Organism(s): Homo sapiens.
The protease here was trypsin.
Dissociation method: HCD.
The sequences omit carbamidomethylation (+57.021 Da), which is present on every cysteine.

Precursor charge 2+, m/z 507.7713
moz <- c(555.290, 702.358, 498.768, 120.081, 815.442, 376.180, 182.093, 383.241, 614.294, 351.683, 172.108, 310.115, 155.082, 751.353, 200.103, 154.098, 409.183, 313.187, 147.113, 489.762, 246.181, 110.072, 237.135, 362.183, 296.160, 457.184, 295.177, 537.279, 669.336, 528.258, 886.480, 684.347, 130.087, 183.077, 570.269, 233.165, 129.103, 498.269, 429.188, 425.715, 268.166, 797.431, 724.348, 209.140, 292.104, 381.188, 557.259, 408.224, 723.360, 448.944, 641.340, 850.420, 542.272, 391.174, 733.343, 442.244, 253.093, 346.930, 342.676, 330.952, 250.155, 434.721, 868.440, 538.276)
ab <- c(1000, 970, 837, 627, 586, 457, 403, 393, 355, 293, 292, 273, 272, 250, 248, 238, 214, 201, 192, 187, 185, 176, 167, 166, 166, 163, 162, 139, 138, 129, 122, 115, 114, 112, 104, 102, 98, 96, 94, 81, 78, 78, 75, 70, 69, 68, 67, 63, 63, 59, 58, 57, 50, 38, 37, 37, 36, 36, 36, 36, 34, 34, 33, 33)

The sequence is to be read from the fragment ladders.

A neutral mass of 1013.528 Da follows from the precursor at m/z 507.7713 with charge 2+.

y series read C-terminus first; origin at water plus a proton (19.018):
y1 147.113: +128.095 = K
y2 246.181: +99.068 = V
y3 383.241: +137.060 = H
y4 498.269: +115.028 = D
y5 555.290: +57.021 = G
y6 702.358: +147.068 = F
y7 815.442: +113.084 = L/I
y8 886.480: +71.038 = A
What remains between the final y ion and the whole peptide (MH+)? 128.06 = Q

b ladder, starting at 1.007 for a proton, read from the N-terminus:
b2 200.103: +199.096 = maybe A + Q; order not shown
b3 313.187: +113.084 = L/I
b 868.440: +555.253 = a stretch of undetermined residues
Gap from the last b ion to MH+ - H2O: 128.08 = K

Spectrum assigned to QALFGDHVK (calc. 1013.529 Da). The steps do not tell L from I, so the letters chosen there are not shown by the ladders.

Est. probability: 99%
Ion assignments:
110.072: imm H
120.081: imm F
129.103: y1-18
130.087: y1-17
147.113: y1
172.108: a2
182.093: b2-18
183.077: b2-17
200.103: b2
209.140: internal HV-28
237.135: internal HV
246.181: y2
253.093: internal DH
295.177: b3-18
296.160: b3-17
310.115: internal GDH
313.187: b3
342.676: y6-18^2+
351.683: y6^2+
376.180: b7-18^2+
383.241: y3
408.224: y7^2+
409.183: internal GDHV
425.715: b8-18^2+
434.721: b8^2+
442.244: b4-18
457.184: internal FGDH
498.269: y4
498.768: precursor-18^2+
537.279: y5-18
555.290: y5
614.294: b6-18
684.347: y6-18
702.358: y6
751.353: b7-18
797.431: y7-18
815.442: y7
850.420: b8-18
868.440: b8
886.480: y8